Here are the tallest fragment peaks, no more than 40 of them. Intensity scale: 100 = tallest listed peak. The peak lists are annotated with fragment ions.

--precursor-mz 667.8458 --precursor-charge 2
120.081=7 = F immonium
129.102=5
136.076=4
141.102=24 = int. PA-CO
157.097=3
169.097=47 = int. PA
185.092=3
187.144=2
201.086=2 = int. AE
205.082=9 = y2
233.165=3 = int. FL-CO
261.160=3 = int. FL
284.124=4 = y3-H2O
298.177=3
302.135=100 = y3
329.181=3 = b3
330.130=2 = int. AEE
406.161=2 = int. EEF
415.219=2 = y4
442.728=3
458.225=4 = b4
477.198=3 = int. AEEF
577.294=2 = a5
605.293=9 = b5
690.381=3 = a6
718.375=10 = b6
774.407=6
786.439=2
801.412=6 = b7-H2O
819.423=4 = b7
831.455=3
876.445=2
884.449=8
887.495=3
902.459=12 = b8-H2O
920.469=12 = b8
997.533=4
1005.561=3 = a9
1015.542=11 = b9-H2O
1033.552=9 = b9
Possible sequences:
1. KAEEFLTTIPAD | almost certain
Mods: none
Formula: C60H95N13O21
Monoisotopic mass: 1333.6765 Da
Mass error: +0.4 ppm
Explained intensity: 85%
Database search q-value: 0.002
From protein: Sucrose synthase (SBSS2, Q6SJP5)
Protein's organism: Beta vulgaris
Precursor neutral mass: 1333.677 Da

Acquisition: Salmon, beef fat and beetroot were mixed in 20% steps (21 mixtures), cooked repeatedly in ceramic vessels and the charred foodcrust was sampled after the 1st, 5th and 9th cooking and after 52 days of burial. Proteomics tested how well the recovered proteins reflect the food input. This deposit holds a few food reference runs and a foodcrust run. Proteins were subjected to digestion with trypsin. Fragmentation: HCD; instrument: Orbitrap Fusion.